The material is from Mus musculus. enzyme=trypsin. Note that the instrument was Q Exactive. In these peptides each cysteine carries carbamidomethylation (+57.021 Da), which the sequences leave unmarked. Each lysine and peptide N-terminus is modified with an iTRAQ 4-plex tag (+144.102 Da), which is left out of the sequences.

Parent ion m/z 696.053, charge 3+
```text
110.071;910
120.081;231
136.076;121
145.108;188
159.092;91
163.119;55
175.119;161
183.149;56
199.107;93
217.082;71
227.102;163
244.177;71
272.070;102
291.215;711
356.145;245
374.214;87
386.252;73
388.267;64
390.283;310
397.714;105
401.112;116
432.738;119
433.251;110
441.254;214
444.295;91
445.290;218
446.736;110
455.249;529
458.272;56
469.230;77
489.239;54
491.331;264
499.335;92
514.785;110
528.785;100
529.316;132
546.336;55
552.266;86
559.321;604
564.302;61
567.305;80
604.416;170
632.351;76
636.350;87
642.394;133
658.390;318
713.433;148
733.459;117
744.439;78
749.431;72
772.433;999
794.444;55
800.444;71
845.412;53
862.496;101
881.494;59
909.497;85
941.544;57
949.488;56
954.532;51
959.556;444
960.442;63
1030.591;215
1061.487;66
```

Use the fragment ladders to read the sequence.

Precursor m/z 696.053, charge 3+, neutral mass 2085.137 Da.

We read the y series from the C-terminus, starting from water plus a proton (19.018):
y1 291.215: +272.197 = K(+144.10)
y2 390.283: +99.068 = V
y3 491.331: +101.048 = T
y4 604.416: +113.085 = L/I
y5 733.459: +129.043 = E
y6 862.496: +129.037 = E
y7 959.556: +97.060 = P
y8 1030.591: +71.035 = A
Final y -> MH+: 1055.55 = a gap, not read here

b series, N-terminal residue first, counted from a proton (1.007):
b1 244.177: +243.170 = V with the terminal +144.10
b3 444.295: +200.118 = possibly L/I + S, or T + V
b4 559.321: +115.026 = D
b5 658.390: +99.069 = V
b6 772.433: +114.043 = N
b7 909.497: +137.064 = H

b 909.497 plus y 1030.591 differs from the neutral mass plus two protons by 147.06 = F

These steps get as far as V[200.118 Da]DVNHFAPEELTVK, leaving the gaps open. L stands for leucine or isoleucine, which have the same mass.

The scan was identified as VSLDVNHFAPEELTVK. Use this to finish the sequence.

- SL: calculated 200.116, observed 200.118
Peptide mass: 2085.135 Da (calculated).

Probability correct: 99%
Matched peaks:
Imm-H: 110.071
Imm-F: 120.081
intact tag: 145.108
int(PE-CO): 199.107
int(PE): 227.102
b1: 244.177
y1: 291.215
int(PEE): 356.145
y2: 390.283
b3: 444.295
b7-NH3++: 446.736
b7++: 455.249
int(PEEL): 469.230
y3: 491.331
b8++: 528.785
b4: 559.321
b9++: 564.302
y4: 604.416
b5: 658.390
y5: 733.459
a6: 744.439
b6: 772.433
y6: 862.496
a7: 881.494
b7: 909.497
y7-H2O: 941.544
y7: 959.556
y8: 1030.591